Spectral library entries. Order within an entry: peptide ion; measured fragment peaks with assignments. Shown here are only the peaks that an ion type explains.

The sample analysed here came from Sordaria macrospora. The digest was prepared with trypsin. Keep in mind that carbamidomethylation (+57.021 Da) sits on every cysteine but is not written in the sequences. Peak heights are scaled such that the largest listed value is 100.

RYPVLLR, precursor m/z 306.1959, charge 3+
[320.172, 100] "b2"
[70.064, 86] "Imm-P"
[401.287, 54] "y3"
[86.097, 32] "Imm-L/I"
[288.203, 29] "y2"
[175.119, 29] "y1"
[516.292, 16] "b4"
[488.298, 15] "a4"
[292.176, 13] "a2"
[199.180, 7] "internal LL-CO"
[271.175, 6] "y2-NH3"
[500.354, 6] "y4"
[158.092, 4] "y1-NH3"
[157.109, 3] "y1-H2O"
[112.088, 3] "Imm-R-NH3"
[72.081, 3] "Imm-V"
[227.175, 2] "internal LL"
[209.117, 2] "b3²⁺"
[303.146, 1] "b2-NH3"
[417.225, 1] "b3"
[384.260, 1] "y3-NH3"
Confidence: confident

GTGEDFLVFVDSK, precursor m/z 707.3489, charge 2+
[595.308, 100] "y5"
[694.376, 82] "y6"
[807.459, 65] "y7"
[1069.550, 61] "y9"
[234.144, 55] "y2"
[349.171, 46] "y3"
[261.158, 40] "internal FL"
[159.076, 36] "b2"
[448.241, 35] "y4"
[954.534, 35] "y8"
[187.071, 31] "internal GE"
[198.087, 29] "b3-H2O"
[120.081, 23] "Imm-F"
[302.099, 22] "internal GED"
[1255.611, 20] "y11"
[141.066, 18] "b2-H2O"
[147.113, 16] "y1"
[129.102, 16] "y1-H2O"
[376.186, 14] "internal DFL"
[442.157, 14] "b5-H2O"
[589.223, 12] "b6-H2O"
[475.252, 12] "internal DFLV"
[247.143, 12] "internal VF"
[702.305, 10] "b7-H2O"
[362.170, 10] "internal FVD"
[216.133, 10] "y2-H2O"
[360.225, 6] "internal FLV"
[577.302, 6] "y5-H2O"
[263.102, 6] "internal DF"
[801.377, 5] "b8-H2O"
[288.119, 5] "internal TGE"
[331.160, 5] "y3-H2O"
[245.076, 5] "internal ED"
[327.129, 4] "b4-H2O"
Confidence: confident

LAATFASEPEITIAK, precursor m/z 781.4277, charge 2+
[771.461, 100] "y7"
[1058.574, 98] "y10"
[987.533, 97] "y9"
[185.128, 63] "b2"
[1205.643, 55] "y11"
[432.280, 27] "y4"
[256.166, 27] "b3"
[157.133, 24] "a2"
[900.505, 23] "y8"
[1306.693, 20] "y12"
[486.273, 17] "b5-H2O"
[120.080, 16] "Imm-F"
[302.149, 16] "internal ATF-H2O"
[339.202, 16] "b4-H2O"
[218.149, 16] "y2"
[340.185, 16] "internal PEI"
[357.213, 16] "b4"
[221.128, 16] "internal TF-CO"
[441.237, 15] "internal PEIT"
[391.196, 13] "internal AATF"
[249.124, 12] "internal TF"
[320.160, 12] "internal ATF"
[545.364, 11] "y5"
[244.129, 11] "internal AAT"
[173.091, 10] "internal AT"
[226.118, 9] "internal AAT-H2O"
[504.279, 9] "b5"
[227.104, 9] "internal EP"
[557.307, 8] "b6-H2O"
[331.234, 7] "y3"
[882.488, 7] "y8-H2O"
[554.318, 7] "internal PEITI"
Confidence: confident

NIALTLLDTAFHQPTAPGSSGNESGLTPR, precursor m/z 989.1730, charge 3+
[1258.604, 100] "y13"
[1527.740, 87] "y16"
[228.134, 43] "b2"
[299.171, 42] "b3"
[2667.327, 16] "y26"
[629.806, 16] "y13²⁺"
[1655.812, 14] "y17"
[1161.547, 13] "y12"
[1017.493, 11] "y10"
[495.293, 10] "b5-H2O"
[930.461, 10] "y9"
[272.171, 9] "y2"
[1329.648, 9] "y14"
[608.377, 8] "b6-H2O"
[1438.766, 7] "b13"
[1792.843, 7] "y18"
[412.255, 7] "b4"
[266.125, 6] "internal HQ"
[513.304, 6] "b5"
[626.388, 6] "b6"
[373.220, 6] "y3"
[1104.526, 5] "y11"
[413.192, 5] "internal FHQ"
Confidence: confident

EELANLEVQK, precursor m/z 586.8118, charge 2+
[86.097, 100] "Imm-L/I"
[730.409, 66] "y6"
[801.445, 54] "y7"
[259.093, 46] "b2"
[354.166, 38] "b3-H2O"
[231.097, 36] "a2"
[914.529, 30] "y8"
[503.281, 30] "y4"
[616.366, 29] "y5"
[374.240, 27] "y3"
[241.081, 25] "b2-H2O"
[147.113, 22] "y1"
[157.134, 21] "internal LA-CO"
[185.128, 21] "internal LA"
[275.171, 19] "y2"
[129.102, 18] "y1-H2O"
[258.144, 16] "y2-NH3"
[228.134, 13] "internal NL"
[84.045, 13] "Imm-E-H2O"
[299.170, 13] "internal LAN"
[102.055, 13] "a1"
[84.081, 11] "Imm-K-NH3"
[130.086, 11] "y1-NH3"
[257.159, 10] "y2-H2O"
[357.176, 10] "internal NLE"
[784.414, 10] "y7-NH3"
[425.203, 9] "b4-H2O"
[652.328, 9] "b6-H2O"
[485.270, 8] "y4-H2O"
Confidence: confident

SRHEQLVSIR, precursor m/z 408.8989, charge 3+
[474.303, 100] "y4"
[375.235, 88] "y3"
[319.654, 67] "b5²⁺"
[587.388, 55] "y5"
[638.304, 49] "b5"
[381.200, 36] "b3"
[510.242, 33] "b4"
[86.096, 31] "Imm-L/I"
[175.119, 26] "y1"
[102.055, 20] "Imm-E"
[244.141, 15] "b2"
[751.384, 13] "b6"
[101.072, 13] "Imm-Q"
[698.419, 11] "y6-NH3"
[376.193, 11] "b6²⁺"
[715.441, 10] "y6"
[255.626, 9] "b4²⁺"
[288.203, 9] "y2"
[227.114, 8] "b2-NH3"
[723.389, 8] "a6"
[110.072, 6] "Imm-H"
[403.221, 6] "precursor-NH3³⁺"
[158.093, 5] "y1-NH3"
[358.209, 5] "y3-NH3"
[191.104, 5] "b3²⁺"
[402.894, 3] "precursor-H2O³⁺"
[456.291, 3] "y4-H2O"
[734.365, 3] "b6-NH3"
Confidence: confident